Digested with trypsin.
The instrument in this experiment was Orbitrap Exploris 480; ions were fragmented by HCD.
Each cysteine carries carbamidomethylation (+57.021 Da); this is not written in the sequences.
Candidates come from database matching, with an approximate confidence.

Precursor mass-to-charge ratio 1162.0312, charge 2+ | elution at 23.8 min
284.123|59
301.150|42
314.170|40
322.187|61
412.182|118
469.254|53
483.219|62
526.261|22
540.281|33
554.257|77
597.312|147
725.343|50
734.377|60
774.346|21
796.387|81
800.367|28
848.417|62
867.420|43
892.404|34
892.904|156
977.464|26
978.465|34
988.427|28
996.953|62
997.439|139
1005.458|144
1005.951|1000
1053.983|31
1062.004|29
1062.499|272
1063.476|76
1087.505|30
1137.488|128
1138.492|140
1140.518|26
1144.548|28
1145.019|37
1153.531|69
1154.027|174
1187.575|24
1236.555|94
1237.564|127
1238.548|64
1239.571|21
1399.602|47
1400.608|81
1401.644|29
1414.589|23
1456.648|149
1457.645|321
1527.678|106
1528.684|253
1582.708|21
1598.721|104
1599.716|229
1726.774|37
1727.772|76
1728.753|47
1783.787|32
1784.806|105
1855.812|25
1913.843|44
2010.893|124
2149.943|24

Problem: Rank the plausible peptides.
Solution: AELPEGQAAGYVCENHGAFFR
Match probability: 0.99

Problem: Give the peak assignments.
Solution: 322.187 y2, 469.254 y3, 597.312 y5, 734.377 y6, 848.417 y7, 977.464 y8, 1137.488 y9, 1236.555 y10, 1399.602 y11, 1456.648 y12, 1527.678 y13, 1598.721 y14, 1005.458 y18^2, 1062.004 y19^2, 314.170 b3, 725.343 b7, 796.387 b8, 867.420 b9, 1087.505 b11, 1726.774 b16, 1783.787 b17, 892.404 b17^2, 996.953 y18-17^2, 1457.645 b14-18, 1153.531 precursor-17^2, 284.123 internal PEG, 412.182 internal PEGQ, 483.219 internal PEGQA, 554.257 internal PEGQAA, 1138.492 y9 M+1, 1154.027 precursor-17^2 M+1, 1237.564 y10 M+1, 1727.772 b16 M+1

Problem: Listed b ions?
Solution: b3, b7, b8, b9, b11, b16 and b17.

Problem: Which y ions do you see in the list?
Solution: y2, y3, y5, y6, y7, y8, y9, y10, y11, y12, y13, y14, y18 and y19.

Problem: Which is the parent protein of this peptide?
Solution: Homogentisate 1,2-dioxygenase (hmgA, Q1D8L9), residues 194 to 214.

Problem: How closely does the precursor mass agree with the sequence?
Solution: Theoretical m/z 1162.0317; mass error -0.4 ppm.